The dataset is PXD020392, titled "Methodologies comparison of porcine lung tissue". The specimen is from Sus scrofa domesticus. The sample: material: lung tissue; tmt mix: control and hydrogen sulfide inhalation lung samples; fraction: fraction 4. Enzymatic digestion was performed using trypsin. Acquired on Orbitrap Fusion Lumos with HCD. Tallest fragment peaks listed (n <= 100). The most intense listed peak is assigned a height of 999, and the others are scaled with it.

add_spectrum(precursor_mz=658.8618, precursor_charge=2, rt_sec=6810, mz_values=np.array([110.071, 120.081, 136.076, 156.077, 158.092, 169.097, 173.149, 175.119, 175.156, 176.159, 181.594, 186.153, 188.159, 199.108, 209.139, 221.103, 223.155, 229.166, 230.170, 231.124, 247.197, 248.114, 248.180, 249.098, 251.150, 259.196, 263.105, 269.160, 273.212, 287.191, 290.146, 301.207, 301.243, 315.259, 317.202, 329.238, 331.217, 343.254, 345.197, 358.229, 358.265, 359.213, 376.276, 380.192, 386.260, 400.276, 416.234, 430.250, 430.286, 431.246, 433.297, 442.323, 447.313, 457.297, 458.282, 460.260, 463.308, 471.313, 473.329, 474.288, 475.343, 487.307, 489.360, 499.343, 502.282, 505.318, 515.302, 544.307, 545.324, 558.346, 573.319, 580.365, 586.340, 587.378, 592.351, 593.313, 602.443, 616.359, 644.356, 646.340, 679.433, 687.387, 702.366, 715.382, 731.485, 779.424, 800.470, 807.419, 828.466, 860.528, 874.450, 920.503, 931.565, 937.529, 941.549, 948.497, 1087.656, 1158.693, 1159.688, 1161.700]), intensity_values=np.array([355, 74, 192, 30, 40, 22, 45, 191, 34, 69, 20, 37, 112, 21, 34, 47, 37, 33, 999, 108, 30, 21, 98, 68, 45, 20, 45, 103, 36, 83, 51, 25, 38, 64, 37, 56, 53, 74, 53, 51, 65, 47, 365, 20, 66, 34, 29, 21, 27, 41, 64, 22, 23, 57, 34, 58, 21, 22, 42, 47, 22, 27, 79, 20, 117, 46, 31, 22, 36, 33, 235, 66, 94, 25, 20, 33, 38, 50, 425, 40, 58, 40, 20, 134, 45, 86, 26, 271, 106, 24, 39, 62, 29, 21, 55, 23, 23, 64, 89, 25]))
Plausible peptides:
1) [TMT6plex]-SNAAAYLQHL, 99%
Elemental formula: C56[13C]4H94N15[15N]O17
Precursor mass error: +0.2 ppm
Cleavages seen: 9 of 9
Specificity: one end was not made by the enzyme
Assignments: [(110.071, "immonium H"), (136.076, "immonium Y"), (230.170, "cleaved tag"), (251.150, "y2-H2O+"), (269.160, "y2+"), (317.202, "b1+"), (380.192, "y3-NH3+"), (431.246, "b2+"), (474.288, "a3+"), (502.282, "b3+"), (545.324, "a4+"), (573.319, "b4+"), (593.313, "b9++"), (616.359, "a5+"), (644.356, "b5+"), (779.424, "a6+"), (807.419, "b6+"), (920.503, "b7+")]